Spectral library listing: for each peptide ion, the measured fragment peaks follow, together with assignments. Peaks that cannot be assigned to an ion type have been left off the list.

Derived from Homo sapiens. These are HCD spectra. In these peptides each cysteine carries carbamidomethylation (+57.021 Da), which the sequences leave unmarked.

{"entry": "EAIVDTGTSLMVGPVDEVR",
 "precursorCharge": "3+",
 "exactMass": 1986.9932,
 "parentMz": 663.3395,
 "peakList": [[155.082, 13.70, "int GP"], [169.134, 13.84, "int PV-CO"], [173.093, 13.90, "a2"], [173.129, 7.40, "int SL-CO"], [175.119, 23.84, "y1"], [183.076, 6.26, "b2-H2O"], [183.113, 5.37, "int SL-H2O"], [197.129, 5.76, "int PV"], [201.087, 17.88, "b2"], [201.124, 13.62, "int SL"], [217.082, 5.41, "int DT"], [231.115, 4.89, "int MV"], [245.076, 5.90, "int DE"], [274.187, 20.12, "y2"], [296.162, 4.88, "b3-H2O"], [314.170, 15.31, "b3"], [357.693, 14.32, "y6(2+)"], [386.203, 4.86, "y7(2+)"], [403.231, 16.99, "y3"], [518.258, 16.50, "y4"], [611.307, 5.74, "b6-H2O"], [617.327, 15.06, "y5"], [714.380, 60.50, "y6"], [771.401, 100.00, "y7"], [870.466, 49.58, "y8"], [969.495, 5.48, "b10-H2O"], [1001.515, 24.63, "y9"]]}
Conf.: 0.99

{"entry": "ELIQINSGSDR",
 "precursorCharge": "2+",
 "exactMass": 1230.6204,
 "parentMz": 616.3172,
 "peakList": [[101.071, 12.04, "imm. Q"], [102.055, 3.37, "a1"], [175.119, 25.81, "y1"], [214.154, 6.93, "int IQ-CO"], [215.139, 74.41, "a2"], [225.123, 22.52, "b2-H2O"], [242.149, 49.34, "int IQ"], [243.133, 79.54, "b2"], [338.207, 22.25, "b3-H2O"], [355.233, 12.08, "int LIQ"], [356.218, 11.06, "b3"], [377.177, 3.77, "y3"], [429.706, 23.51, "y8-H2O(2+)"], [434.198, 16.63, "y4"], [438.712, 6.09, "y8(2+)"], [466.266, 11.91, "b4-H2O"], [484.276, 9.62, "b4"], [486.739, 3.60, "y9-NH3(2+)"], [495.255, 5.87, "y9(2+)"], [521.230, 26.78, "y5"], [579.350, 2.44, "b5-H2O"], [597.364, 2.25, "b5"], [618.247, 11.55, "y6-NH3"], [635.273, 100.00, "y6"], [730.346, 2.33, "y7-H2O"], [731.329, 5.01, "y7-NH3"], [748.357, 97.75, "y7"], [858.405, 7.22, "y8-H2O"], [859.390, 27.39, "y8-NH3"], [876.415, 85.79, "y8"], [989.499, 31.64, "y9"]]}
Conf.: 0.99

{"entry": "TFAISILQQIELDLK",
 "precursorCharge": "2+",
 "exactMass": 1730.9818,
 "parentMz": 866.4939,
 "peakList": [[120.080, 14.60, "imm. F"], [129.102, 29.27, "y1-H2O"], [147.112, 10.14, "y1"], [201.122, 8.42, "int IS"], [215.138, 14.83, "int IE-CO"], [221.128, 51.27, "a2"], [243.133, 11.19, "int IE"], [249.122, 68.31, "b2"], [260.196, 19.60, "y2"], [272.159, 5.96, "int AIS"], [320.159, 100.00, "b3"], [370.206, 5.81, "int LQQ"], [375.223, 15.58, "y3"], [405.249, 11.28, "a4"], [433.244, 8.94, "b4"], [488.308, 16.31, "y4"], [502.264, 30.05, "b5-H2O"], [520.273, 7.87, "b5"], [615.348, 14.75, "b6-H2O"], [617.349, 21.78, "y5"], [730.429, 17.93, "y6"], [841.456, 10.23, "y7-NH3"], [858.490, 14.42, "y7"], [968.530, 7.57, "y8-H2O"], [969.527, 18.09, "y8-NH3"], [986.547, 35.99, "y8"], [1099.631, 61.52, "y9"], [1212.718, 18.20, "y10"], [1282.717, 4.95, "y11-NH3"], [1299.748, 73.97, "y11"], [1412.825, 9.81, "y12"], [1483.872, 10.62, "y13"]]}
Conf.: 0.99